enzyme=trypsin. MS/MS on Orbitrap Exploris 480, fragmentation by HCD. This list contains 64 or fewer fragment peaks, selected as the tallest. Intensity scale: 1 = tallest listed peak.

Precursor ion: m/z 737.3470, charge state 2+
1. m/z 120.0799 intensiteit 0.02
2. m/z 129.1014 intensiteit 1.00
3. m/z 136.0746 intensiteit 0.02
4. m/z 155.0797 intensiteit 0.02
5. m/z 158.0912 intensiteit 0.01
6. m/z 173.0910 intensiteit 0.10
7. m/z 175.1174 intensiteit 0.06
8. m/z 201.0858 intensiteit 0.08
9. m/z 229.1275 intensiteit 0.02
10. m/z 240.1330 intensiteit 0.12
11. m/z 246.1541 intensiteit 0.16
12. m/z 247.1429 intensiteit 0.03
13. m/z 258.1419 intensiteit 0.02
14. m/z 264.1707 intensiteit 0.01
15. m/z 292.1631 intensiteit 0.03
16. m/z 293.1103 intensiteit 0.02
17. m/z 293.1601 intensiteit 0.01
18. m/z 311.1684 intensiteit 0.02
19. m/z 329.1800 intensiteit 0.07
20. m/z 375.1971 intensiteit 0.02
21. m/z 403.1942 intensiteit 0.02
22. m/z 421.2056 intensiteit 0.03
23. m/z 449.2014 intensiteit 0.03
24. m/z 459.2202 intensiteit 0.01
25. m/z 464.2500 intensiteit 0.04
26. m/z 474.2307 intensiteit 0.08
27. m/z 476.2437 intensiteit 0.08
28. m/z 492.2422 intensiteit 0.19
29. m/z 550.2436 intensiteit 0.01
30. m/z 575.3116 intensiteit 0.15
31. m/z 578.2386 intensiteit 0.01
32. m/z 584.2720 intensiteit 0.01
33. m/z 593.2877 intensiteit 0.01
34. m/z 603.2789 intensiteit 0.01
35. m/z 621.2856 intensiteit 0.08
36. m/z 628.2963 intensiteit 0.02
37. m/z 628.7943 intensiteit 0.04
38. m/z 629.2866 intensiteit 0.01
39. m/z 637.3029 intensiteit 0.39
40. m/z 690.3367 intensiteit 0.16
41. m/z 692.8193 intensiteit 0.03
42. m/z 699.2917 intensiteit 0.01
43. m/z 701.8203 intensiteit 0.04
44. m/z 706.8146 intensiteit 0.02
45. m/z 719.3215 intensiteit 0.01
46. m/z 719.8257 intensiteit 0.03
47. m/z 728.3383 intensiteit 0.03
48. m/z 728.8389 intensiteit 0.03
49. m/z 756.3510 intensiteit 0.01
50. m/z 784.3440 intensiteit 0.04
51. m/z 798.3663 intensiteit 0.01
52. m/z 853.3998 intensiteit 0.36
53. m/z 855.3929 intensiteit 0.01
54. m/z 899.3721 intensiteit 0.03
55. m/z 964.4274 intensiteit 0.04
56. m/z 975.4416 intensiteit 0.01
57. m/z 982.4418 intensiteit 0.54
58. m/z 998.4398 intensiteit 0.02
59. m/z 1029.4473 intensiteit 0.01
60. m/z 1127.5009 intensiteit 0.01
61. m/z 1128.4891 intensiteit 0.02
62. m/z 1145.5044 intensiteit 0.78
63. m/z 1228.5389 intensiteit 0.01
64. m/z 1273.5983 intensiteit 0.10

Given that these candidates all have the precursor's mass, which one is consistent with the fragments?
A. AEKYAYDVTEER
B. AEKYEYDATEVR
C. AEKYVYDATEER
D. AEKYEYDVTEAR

AEKYEYDVTEAR, listed as D.

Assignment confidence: confident, 99%
Fragment assignments: 175.1174 y1 +R; 246.1541 y2 +A; 375.1971 y3 +E; 476.2437 y4 +T; 575.3116 y5 +V; 690.3367 y6 +D; 853.3998 y7 +Y; 982.4418 y8 +E; 1145.5044 y9 +Y; 1273.5983 y10 +K; 637.3029 y10^2+; 701.8203 y11^2+ +E; 201.0858 b2 +AE; 329.1800 b3 +K; 492.2422 b4 +Y; 621.2856 b5 +E; 784.3440 b6 +Y; 899.3721 b7 +D; 998.4398 b8 +V; 550.2436 b9^2+ +T; 1228.5389 b10 +E; 158.0912 y1-17; 229.1275 y2-17; 459.2202 y4-17; 964.4274 y8-18; 1127.5009 y9-18; 628.2963 y10-18^2+; 628.7943 y10-17^2+; 692.8193 y11-18^2+; 311.1684 b3-18; 474.2307 b4-18; 603.2789 b5-18; 173.0910 a2; 464.2500 a4; 593.2877 a5; 756.3510 a6; 728.3383 parent-18^2+; 240.1330 int. EK-18; 258.1419 int. EK; 264.1707 int. KY-28; 292.1631 int. KY; 293.1103 int. YE; 403.1942 int. EKY-18; 421.2056 int. EKY; 584.2720 int. KYEY; 136.0746 imm. Y; 728.8389 parent-18^2+ M+1